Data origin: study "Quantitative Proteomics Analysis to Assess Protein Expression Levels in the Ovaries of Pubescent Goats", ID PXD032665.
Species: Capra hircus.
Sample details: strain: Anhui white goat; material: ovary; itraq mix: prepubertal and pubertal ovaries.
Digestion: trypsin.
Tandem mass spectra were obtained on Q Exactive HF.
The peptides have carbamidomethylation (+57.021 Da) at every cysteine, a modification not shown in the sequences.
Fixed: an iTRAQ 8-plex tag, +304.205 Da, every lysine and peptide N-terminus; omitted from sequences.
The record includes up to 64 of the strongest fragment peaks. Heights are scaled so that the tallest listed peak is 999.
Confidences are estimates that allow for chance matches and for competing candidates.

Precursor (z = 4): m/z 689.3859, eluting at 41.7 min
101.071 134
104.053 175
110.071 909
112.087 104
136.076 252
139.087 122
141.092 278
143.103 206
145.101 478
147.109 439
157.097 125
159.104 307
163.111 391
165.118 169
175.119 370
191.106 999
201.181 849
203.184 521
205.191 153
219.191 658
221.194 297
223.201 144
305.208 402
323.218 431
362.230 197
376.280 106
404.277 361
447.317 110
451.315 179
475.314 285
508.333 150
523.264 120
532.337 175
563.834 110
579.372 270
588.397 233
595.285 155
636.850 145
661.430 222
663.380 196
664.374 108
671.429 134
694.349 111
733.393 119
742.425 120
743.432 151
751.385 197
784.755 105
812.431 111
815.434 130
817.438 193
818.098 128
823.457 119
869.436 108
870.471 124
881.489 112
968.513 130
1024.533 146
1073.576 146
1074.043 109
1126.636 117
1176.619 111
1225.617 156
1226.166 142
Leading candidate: VAGMLQRPDQLDKVEQYR (0.99)
Modifications: only the fixed ones | Chemical formula: C106[13C]14H200N34[15N]2O35S | Error: +1.3 ppm | Matched intensity: 20% | Residues the ladder does not order: L5-D9, Q10-D12, E15-Y17
Identified fragments:
immonium Q 101.07
immonium M 104.05
immonium R-NH3 112.09
immonium Y 136.08
y1 175.12
a1 376.28
b1 404.28
a2 447.32
b2 475.31
b3 532.34
y6^2+ 563.83
y4 595.29
b9^2+ 636.85
b4 663.38
y5 694.35
y9-NH3^2+ 733.39
y6 1126.64